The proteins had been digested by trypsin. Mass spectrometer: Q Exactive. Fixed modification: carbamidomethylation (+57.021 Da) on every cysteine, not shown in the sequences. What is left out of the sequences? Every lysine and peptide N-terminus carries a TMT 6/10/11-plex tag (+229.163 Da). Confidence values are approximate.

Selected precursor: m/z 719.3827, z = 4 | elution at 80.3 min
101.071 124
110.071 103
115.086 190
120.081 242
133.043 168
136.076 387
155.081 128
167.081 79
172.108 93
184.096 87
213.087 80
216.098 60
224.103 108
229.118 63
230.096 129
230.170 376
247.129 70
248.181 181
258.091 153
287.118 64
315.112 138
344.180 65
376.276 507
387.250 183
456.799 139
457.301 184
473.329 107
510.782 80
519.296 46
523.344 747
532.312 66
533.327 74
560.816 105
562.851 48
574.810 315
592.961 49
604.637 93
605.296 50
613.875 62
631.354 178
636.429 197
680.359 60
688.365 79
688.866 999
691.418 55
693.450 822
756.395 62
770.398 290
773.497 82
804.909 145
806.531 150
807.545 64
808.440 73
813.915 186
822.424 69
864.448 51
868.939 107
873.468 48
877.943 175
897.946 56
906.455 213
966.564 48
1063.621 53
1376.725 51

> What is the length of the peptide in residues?
19 amino acid residues.

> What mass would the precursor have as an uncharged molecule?
A neutral mass of 2873.502 Da follows from (m/z − 1.00728) × 4.

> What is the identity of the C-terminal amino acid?
It is lysine (K).

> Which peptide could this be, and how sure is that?
KADSCQLDYSQGPCLGLFK, probability 0.99

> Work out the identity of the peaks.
{"Q immonium": 101.071, "F immonium": 120.081, "C(cam) immonium": 133.043, "Y immonium": 136.076, "internal GP": 155.081, "internal SQ": 216.098, "internal LD": 229.118, "internal PC-CO": 230.096, "whole tag": 230.170, "internal PC": 258.091, "internal GPC": 315.112, "y1": 376.276, "b3 2+": 387.250, "b5 2+": 510.782, "y2": 523.344, "y7 2+": 532.312, "b6 2+": 574.810, "b7 2+": 631.354, "y3": 636.429, "b8-NH3 2+": 680.359, "b8 2+": 688.866, "y4": 693.450, "b9 2+": 770.398, "b3": 773.497, "b10-H2O 2+": 804.909, "y5": 806.531, "b10 2+": 813.915, "b11-H2O 2+": 868.939, "b11 2+": 877.943, "b12-NH3 2+": 897.946, "b12 2+": 906.455, "y6": 966.564, "y7": 1063.621, "b8": 1376.725}

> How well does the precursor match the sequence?
Calculated m/z: 719.3829; error: -0.3 ppm.

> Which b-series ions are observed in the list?
b3, b5, b6, b7, b8, b9, b10, b11 and b12.

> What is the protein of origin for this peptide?
Protein AMBP (AMBP, P00978), residues 227 to 245; it is shared, with other genes numbering 1.